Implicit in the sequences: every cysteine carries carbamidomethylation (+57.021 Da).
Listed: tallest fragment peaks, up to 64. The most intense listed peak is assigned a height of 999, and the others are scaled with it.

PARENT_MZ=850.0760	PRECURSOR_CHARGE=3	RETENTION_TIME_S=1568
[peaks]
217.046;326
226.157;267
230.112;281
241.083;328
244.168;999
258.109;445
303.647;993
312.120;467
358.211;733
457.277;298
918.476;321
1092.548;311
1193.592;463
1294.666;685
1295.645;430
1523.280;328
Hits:
* QEAASSQTNHTVTTSSSSTSVVNPK - probable
Modified residues: none; Molecular formula: C102H170N32O44; Mass error: +0.5 ppm; Explained intensity: 73%; Cleavages seen: 8 of 24; Neutral mass: 2547.206 Da; Order taken from the database: Q1-E2, A3-V12, S17-V21, P24-K25
Ion assignments: 244.168: y2, 358.211: y3, 457.277: y4, 918.476: y9, 1092.548: y11, 1193.592: y12, 1294.666: y13, 258.109: b2, 226.157: y2-H2O, 241.083: b2-NH3, 312.120: b3-NH3, 230.112: a2

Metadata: Taxon: Streptococcus mutans serotype C. Bligh and Dyer protein extraction, trypsin/Lys-C digestion, nanoLC on C18 with a 260 min gradient, Q Exactive HF Orbitrap, label-free, data-dependent acquisition. Sample details: material: cytoplasmic membrane; medium: Terleckyj defined medium; genotype: srtA deletion. Digestion was done with trypsin. Spectra were acquired on Q Exactive HF.